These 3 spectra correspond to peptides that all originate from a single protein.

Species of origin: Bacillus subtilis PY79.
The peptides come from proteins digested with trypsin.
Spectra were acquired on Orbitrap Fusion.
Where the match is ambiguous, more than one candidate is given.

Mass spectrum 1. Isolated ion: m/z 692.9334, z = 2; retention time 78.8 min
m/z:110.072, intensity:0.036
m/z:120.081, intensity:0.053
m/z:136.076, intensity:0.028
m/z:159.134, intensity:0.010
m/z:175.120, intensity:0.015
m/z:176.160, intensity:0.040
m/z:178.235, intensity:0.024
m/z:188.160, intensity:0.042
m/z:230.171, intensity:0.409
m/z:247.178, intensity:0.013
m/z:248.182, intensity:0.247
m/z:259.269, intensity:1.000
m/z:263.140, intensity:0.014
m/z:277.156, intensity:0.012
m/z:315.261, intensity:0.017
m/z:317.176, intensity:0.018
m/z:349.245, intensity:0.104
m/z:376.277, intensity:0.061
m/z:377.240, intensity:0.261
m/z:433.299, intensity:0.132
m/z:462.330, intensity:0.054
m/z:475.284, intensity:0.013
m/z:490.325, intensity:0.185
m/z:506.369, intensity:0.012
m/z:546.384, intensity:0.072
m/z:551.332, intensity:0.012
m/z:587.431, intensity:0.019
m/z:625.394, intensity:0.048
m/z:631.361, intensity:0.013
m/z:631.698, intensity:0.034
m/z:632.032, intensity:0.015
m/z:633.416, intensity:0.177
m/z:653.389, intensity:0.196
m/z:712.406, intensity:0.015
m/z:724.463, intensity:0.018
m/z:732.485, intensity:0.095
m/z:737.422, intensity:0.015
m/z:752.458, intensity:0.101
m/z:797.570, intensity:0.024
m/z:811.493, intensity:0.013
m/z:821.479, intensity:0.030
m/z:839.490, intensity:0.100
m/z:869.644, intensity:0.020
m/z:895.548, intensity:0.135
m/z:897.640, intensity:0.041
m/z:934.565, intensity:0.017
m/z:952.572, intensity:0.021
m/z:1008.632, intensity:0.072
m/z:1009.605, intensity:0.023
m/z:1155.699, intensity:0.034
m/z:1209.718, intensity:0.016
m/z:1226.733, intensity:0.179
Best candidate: (+229.16)-FIYVSLGK(+229.16) - very high
Identified fragments: 230.171 [intact tag] | 377.240 [b_1] | 653.389 [b_3] | 490.325 [b_2] | 633.416 [y_4] | 895.548 [y_6] | 433.299 [y_2] | 349.245 [a_1] | 752.458 [b_4] | 839.490 [b_5] | 732.485 [y_5] | 546.384 [y_3] | 1008.632 [y_7] | 376.277 [y_1] | 462.330 [a_2] | 120.081 [imm(F)] | 625.394 [a_3] | 821.479 [b_5-H2O] | 136.076 [imm(Y)] | 1009.605 [b_7] | 952.572 [b_6] | 724.463 [a_4] | 934.565 [b_6-H2O] | 263.140 [int YV] | 811.493 [a_5] | 277.156 [int IY]

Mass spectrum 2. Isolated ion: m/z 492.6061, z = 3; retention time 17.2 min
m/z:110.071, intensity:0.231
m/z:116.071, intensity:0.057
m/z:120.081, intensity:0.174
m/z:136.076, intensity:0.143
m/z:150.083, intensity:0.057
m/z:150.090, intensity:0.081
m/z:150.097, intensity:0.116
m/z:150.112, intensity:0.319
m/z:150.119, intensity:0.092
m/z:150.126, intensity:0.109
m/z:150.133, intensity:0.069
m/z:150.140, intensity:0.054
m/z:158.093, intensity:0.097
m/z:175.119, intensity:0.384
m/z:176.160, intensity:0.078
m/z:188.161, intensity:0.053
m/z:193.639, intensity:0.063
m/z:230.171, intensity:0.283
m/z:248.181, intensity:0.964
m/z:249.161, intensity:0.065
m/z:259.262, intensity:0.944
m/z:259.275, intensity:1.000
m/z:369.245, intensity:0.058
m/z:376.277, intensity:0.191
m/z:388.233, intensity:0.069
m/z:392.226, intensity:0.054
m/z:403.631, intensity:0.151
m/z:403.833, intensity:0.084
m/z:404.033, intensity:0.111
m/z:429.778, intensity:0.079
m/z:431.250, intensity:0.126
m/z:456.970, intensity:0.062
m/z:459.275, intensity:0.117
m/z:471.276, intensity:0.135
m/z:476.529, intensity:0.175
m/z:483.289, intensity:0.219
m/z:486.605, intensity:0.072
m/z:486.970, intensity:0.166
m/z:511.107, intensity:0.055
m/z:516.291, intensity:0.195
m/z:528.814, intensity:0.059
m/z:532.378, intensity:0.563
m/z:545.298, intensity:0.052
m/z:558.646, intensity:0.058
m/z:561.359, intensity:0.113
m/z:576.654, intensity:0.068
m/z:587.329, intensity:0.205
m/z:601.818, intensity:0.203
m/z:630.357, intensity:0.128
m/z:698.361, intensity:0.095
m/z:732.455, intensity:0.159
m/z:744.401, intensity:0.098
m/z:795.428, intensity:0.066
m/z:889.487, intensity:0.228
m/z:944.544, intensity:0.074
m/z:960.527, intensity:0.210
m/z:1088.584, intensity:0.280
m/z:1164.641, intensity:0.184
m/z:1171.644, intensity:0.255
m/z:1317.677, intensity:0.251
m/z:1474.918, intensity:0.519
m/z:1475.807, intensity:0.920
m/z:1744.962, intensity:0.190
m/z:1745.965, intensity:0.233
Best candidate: (+229.16)-RNFNQAQNVR - very high
Identified fragments: 1475.807 [precursor] | 175.119 [y_1] | 230.171 [intact tag] | 1088.584 [b_7] | 889.487 [b_5] | 483.289 [b_2-NH3] | 960.527 [b_6] | 587.329 [y_5] | 601.818 [b_8++] | 516.291 [y_4] | 120.081 [imm(F)] | 630.357 [b_3-NH3] | 744.401 [b_4-NH3] | 158.093 [y_1-NH3] | 698.361 [y_6-NH3] | 486.605 [precursor-H2O+++] | 388.233 [y_3] | 193.639 [b_1++]

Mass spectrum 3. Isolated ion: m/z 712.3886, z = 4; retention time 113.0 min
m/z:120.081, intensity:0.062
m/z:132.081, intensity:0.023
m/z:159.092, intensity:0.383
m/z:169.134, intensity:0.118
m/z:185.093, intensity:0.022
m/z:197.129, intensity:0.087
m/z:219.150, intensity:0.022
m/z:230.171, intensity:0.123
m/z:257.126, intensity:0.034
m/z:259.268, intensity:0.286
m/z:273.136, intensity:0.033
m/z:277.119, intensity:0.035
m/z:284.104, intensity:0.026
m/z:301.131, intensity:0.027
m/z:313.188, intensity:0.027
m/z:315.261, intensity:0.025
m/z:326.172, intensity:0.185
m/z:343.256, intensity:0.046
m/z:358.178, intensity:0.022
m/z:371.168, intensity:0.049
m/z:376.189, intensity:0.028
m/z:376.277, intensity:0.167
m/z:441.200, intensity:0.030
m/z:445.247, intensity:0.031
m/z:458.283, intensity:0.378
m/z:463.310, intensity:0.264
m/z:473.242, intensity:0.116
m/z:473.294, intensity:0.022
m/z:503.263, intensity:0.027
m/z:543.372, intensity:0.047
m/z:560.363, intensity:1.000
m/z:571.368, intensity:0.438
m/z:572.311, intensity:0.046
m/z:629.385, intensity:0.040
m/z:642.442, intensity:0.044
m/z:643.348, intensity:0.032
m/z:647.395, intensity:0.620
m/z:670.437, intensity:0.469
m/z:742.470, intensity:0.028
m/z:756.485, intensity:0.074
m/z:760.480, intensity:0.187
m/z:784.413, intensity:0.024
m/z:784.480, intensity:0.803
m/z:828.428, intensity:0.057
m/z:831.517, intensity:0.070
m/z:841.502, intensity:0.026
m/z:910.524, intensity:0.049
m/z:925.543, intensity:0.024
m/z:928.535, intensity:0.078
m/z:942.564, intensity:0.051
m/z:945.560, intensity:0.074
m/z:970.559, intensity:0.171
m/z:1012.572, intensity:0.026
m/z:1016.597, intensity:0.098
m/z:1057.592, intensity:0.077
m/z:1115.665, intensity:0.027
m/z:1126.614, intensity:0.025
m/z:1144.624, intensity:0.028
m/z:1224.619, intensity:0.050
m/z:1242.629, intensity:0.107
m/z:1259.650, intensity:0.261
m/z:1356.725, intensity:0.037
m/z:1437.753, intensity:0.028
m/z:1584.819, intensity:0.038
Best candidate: (+229.16)-IDIVNWSSDPVEFVANALSPSK(+229.16) - very high
Identified fragments: 560.363 [y_3] | 784.480 [b_5] | 647.395 [y_4] | 670.437 [b_4] | 571.368 [b_3] | 159.092 [imm(W)] | 458.283 [b_2] | 463.310 [y_2] | 1259.650 [b_9] | 760.480 [y_5] | 326.172 [int PVE] | 970.559 [b_6] | 376.277 [y_1] | 230.171 [intact tag] | 169.134 [int PV-CO] | 473.242 [int PVEF] | 1242.629 [b_9-NH3] | 1016.597 [y_8] | 197.129 [int PV] | 928.535 [y_7-NH3] | 1057.592 [b_7] | 756.485 [a_5] | 945.560 [y_7] | 831.517 [y_6] | 120.081 [imm(F)] | 942.564 [a_6] | 543.372 [a_3] | 572.311 [int PVEFV] | 343.256 [b_1] | 642.442 [a_4] | 629.385 [y_4-H2O] | 1584.819 [b_12] | 277.119 [int EF] | 257.126 [int ANA] | 273.136 [int NW-CO] | 643.348 [int PVEFVA] | 441.200 [int DPVE] | 376.189 [int VEF] | 742.470 [y_5-H2O] | 1144.624 [b_8] | 1437.753 [b_11-H2O] | 1115.665 [y_9] | 301.131 [int NW] | 1126.614 [b_8-H2O] | 315.261 [a_1] | 358.178 [int VEF-H2O] | 185.093 [int SP]

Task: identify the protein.
Transcription termination/antitermination protein NusA (nusA, P32727).

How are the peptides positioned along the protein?
RNFNQAQNVR (37-46), FIYVSLGK (149-156), IDIVNWSSDPVEFVANALSPSK (270-291).

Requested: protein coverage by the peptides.
40/371 residues (11%).